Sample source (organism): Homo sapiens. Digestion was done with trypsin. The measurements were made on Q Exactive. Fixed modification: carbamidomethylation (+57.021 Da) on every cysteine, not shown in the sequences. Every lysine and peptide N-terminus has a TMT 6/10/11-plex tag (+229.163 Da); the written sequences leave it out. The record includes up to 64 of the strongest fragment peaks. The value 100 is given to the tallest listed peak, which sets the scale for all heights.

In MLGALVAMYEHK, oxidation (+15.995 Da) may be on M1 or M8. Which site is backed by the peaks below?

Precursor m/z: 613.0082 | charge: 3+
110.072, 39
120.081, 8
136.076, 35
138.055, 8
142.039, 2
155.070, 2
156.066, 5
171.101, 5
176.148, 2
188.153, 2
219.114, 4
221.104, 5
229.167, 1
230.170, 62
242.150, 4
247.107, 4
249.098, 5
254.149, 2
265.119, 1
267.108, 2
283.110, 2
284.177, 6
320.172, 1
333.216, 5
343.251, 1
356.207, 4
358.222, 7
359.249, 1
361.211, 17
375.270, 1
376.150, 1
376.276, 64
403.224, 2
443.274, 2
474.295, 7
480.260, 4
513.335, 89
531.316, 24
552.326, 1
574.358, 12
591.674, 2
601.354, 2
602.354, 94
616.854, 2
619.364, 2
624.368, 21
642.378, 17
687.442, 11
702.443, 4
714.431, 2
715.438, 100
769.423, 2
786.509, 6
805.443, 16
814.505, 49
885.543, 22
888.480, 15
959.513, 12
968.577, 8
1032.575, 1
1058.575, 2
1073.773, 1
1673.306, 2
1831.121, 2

The position is M8, as in MLGALVAM[Oxidation]YEHK. Ion(s) b4 at 602.354, b5 at 715.438 and b6 at 814.505: match for M8, no match for M1.

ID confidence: confident
Assigned peaks: 376.276 = y1; 513.335 = y2; 642.378 = y3; 805.443 = y4; 403.224 = y4^2; 361.211 = b1; 474.295 = b2; 531.316 = b3; 602.354 = b4; 715.438 = b5; 814.505 = b6; 885.543 = b7; 1032.575 = b8; 359.249 = y1-NH3; 624.368 = y3-H2O; 888.480 = y5-CH4SO; 959.513 = y6-CH4SO; 968.577 = b8-CH4SO; 333.216 = a1; 574.358 = a4; 687.442 = a5; 786.509 = a6; 591.674 = prec-CH4SO^3; 242.150 = int(LGA); 249.098 = int(EH-H2O); 267.108 = int(EH); 110.072 = H immonium; 136.076 = Y immonium; 230.170 = cleaved tag